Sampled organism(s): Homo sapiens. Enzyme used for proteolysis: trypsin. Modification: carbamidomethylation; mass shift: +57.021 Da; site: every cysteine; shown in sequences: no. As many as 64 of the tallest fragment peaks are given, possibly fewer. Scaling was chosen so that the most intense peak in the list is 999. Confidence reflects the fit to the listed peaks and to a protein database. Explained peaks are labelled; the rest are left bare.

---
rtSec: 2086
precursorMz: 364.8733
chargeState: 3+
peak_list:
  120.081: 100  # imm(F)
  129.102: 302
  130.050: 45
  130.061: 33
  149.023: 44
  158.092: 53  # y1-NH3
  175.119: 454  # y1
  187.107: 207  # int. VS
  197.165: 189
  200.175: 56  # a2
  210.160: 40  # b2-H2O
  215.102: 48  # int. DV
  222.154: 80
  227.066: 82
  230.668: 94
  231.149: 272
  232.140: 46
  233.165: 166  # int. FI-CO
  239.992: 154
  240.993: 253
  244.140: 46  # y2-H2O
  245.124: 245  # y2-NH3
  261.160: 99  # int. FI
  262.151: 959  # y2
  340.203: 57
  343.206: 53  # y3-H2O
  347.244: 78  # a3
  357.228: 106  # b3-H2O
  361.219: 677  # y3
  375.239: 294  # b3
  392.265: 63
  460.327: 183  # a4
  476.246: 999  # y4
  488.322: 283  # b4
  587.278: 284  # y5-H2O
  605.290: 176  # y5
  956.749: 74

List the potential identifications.
* KVFIEDVSR 0.99

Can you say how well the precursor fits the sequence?
Compared with the calculated m/z (364.8731), the error amounts to +0.5 ppm.